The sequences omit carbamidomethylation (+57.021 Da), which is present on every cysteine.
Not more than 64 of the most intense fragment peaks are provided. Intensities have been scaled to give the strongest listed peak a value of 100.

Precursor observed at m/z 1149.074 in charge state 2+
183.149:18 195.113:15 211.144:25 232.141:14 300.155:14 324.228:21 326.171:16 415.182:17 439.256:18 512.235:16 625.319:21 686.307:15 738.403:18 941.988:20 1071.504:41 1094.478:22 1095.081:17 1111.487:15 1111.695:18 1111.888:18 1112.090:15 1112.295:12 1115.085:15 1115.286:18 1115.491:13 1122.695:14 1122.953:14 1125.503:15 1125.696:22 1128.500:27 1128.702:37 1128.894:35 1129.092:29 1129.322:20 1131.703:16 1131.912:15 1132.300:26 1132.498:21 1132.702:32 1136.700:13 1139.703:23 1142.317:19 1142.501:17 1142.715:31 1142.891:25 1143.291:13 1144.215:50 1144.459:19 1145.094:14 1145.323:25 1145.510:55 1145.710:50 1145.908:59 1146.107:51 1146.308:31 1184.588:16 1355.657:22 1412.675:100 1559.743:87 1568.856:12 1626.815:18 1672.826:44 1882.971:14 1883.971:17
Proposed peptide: DALDPILFGGNLGSQLCFFGR
Chance of being right: 99%
Calculated monoisotopic mass: 2296.1310 Da
Explained intensity: 33%
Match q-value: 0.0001
Protein match: Sll1217 protein (sll1217, P74030)
Location: 33-53
Protein's organism: Synechocystis sp.
Precursor neutral mass: 2296.133 Da
Matched peaks:
| m/z | ion |
|---|---|
| 232.14 | y2 |
| 686.31 | y5 |
| 1071.50 | y9 |
| 1184.59 | y10 |
| 1355.66 | y12 |
| 1412.68 | y13 |
| 1559.74 | y14 |
| 1672.83 | y15 |
| 1882.97 | y17 |
| 941.99 | y17^2+ |
| 300.16 | b3 |
| 415.18 | b4 |
| 512.24 | b5 |
| 625.32 | b6 |
| 738.40 | b7 |
| 324.23 | internal PIL |
| 326.17 | internal LDP |
| 439.26 | internal LDPI |
| 1883.97 | y17 M+1 |

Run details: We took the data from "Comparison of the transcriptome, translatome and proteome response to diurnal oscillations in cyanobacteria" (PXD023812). The sample originates from Synechocystis sp. PCC 6803 substr. GT-I. Sample details: strain: PCC 6803 substrain GT-I; material: cells; medium: BG-11; setting: turbidostat photobioreactor, artificial day-night light regime, 7% CO2. Protease used: trypsin. Spectra from Q Exactive HF, fragmentation method HCD.